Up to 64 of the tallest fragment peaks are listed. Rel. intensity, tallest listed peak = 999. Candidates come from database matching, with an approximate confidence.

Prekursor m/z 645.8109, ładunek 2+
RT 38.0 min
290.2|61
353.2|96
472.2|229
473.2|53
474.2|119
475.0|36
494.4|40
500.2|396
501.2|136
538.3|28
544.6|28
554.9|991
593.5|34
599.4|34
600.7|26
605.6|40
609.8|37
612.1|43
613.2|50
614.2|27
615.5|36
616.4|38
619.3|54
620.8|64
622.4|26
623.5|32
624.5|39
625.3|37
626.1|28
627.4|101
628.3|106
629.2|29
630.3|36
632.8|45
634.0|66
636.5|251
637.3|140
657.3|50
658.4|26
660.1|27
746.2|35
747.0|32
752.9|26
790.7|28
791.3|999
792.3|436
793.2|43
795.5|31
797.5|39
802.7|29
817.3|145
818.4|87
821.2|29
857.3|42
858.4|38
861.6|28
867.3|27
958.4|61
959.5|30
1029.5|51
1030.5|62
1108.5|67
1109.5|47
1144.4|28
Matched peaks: precursor-18^2+ (636.5) | b(7) (958.4) | b(8) (1029.5) | b(6) (857.3) | b(7) iso1 (959.5) | b(4) (538.3) | b(9) (1144.4)
Top candidate: NYPYYRTADK 0.90
Modifications: none
Theoretical neutral mass: 1289.6041 Da
Bonds covered: 5 of 9
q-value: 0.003
Protein: Forkhead box protein K2 (FOXK2, Q01167)
Organism: Homo sapiens
Stretches of unproven order: N1-Y4, Y5-R6

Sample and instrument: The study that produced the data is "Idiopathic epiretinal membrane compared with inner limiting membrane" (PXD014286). Organism(s): Homo sapiens. Membranes lysed in SDC/DTT/TEAB, filter-aided digestion with trypsin, SDC removed by ethyl acetate extraction; label-free nLC-MS/MS on Orbitrap Fusion with 50 cm C18 column, 60 min gradient, ion-trap CID MS2. Recorded for this sample: material: epiretinal membrane; clinical group: idiopathic epiretinal membrane. Proteolysis was carried out with trypsin. Acquisition details: instrument Orbitrap Fusion, fragmentation CID. Fragment masses are of low resolution, good to about 0.5 m/z.